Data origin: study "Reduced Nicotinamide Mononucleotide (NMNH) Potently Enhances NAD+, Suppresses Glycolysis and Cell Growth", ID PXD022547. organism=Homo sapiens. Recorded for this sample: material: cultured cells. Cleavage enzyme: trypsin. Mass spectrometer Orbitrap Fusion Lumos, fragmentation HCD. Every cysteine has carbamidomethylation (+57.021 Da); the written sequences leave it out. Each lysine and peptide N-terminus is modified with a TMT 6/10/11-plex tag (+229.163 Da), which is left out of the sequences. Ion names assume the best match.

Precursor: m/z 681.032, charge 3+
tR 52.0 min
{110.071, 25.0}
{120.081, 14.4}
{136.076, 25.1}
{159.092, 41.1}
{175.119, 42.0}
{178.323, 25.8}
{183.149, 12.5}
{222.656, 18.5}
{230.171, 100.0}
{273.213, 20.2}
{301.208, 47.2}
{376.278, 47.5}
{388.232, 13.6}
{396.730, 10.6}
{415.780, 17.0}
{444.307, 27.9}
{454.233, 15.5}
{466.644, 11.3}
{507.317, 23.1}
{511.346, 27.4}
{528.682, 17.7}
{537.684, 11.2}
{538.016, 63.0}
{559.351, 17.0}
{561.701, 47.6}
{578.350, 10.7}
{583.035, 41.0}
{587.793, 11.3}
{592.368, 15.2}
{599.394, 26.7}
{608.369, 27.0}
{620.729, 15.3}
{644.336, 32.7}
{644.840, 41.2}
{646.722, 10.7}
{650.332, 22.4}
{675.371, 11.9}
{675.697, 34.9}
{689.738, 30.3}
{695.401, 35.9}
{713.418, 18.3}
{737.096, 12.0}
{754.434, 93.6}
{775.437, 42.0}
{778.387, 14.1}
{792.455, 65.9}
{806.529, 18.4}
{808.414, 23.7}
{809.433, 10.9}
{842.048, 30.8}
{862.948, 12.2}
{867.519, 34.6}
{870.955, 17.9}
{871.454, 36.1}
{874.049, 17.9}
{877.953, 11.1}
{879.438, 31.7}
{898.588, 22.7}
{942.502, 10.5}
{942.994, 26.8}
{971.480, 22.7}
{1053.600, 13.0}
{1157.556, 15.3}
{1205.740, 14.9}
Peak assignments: 175.119 [y1]; 444.307 [y3]; 222.656 [y3++]; 587.793 [y8++]; 644.336 [y9++]; 870.955 [y13++]; 301.208 [b1]; 511.346 [b3]; 754.434 [b5]; 867.519 [b6]; 1053.600 [b7]; 808.414 [y6-NH3]; 971.480 [y7-NH3]; 1157.556 [y8-NH3]; 273.213 [a1]; 454.233 [int PIQD]; 110.071 [Imm-H]; 136.076 [Imm-Y]; 159.092 [Imm-W]; 230.171 [cleaved tag]; 644.840 [y9++ iso1]; 871.454 [y13++ iso1]
Interpretation: APIQDIWYHEDRIR (99%)
Calculated mass: 2040.0744 Da; Matched intensity: 43%; Bonds covered: 7 of 13; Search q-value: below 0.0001; Protein's organism: Homo sapiens; Observed mass: 2040.074 Da